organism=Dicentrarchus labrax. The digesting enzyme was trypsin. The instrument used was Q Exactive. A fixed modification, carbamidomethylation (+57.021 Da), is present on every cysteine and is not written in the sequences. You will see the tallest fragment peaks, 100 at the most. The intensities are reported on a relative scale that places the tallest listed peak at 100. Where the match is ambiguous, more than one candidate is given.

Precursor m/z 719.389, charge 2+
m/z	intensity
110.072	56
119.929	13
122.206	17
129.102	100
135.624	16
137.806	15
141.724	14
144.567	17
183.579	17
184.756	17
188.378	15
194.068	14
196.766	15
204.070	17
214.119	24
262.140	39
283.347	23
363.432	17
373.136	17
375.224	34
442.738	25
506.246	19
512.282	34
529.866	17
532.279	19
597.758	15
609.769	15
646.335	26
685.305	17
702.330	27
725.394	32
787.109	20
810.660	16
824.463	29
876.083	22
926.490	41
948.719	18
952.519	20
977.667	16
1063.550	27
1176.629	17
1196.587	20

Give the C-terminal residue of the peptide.
It is lysine (K).

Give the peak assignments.
y2 262.140; y3 375.224; y4 512.282; y7 725.394; y8 824.463; y9 952.519; y11 1196.587; b9 926.490; b10 1063.550; b10^2 532.279; b11 1176.629; b12^2 646.335; y1-H2O 129.102; int. AAA 214.119; int. DEQ 373.136; imm H 110.072

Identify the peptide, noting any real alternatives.
KLDEQVAAAHLDK
Estimated probability: 99%